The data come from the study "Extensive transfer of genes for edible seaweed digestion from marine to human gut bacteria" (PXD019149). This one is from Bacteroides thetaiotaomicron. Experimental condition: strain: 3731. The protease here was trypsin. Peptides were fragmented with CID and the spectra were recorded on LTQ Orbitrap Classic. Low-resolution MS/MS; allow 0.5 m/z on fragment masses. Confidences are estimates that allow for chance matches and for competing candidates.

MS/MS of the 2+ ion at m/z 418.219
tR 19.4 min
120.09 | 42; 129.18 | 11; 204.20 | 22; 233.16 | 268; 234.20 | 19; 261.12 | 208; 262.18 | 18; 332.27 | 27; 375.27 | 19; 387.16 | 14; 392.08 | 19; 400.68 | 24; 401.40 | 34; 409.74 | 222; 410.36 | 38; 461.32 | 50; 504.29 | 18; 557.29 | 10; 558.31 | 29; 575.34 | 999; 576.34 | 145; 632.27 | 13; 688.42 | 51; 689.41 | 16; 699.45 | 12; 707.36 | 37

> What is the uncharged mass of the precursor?
The value is 834.423 Da, the product of (m/z − 1.00728) and 2.

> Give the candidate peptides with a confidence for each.
FLNEQGK, probability 0.99

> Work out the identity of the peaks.
ion	m/z
y1-H2O	129.18
y2	204.20
a2	233.16
b2	261.12
y3	332.27
b3	375.27
y4	461.32
b4	504.29
y5-H2O	557.29
y5-NH3	558.31
y5	575.34
y5 isotope	576.34
y6	688.42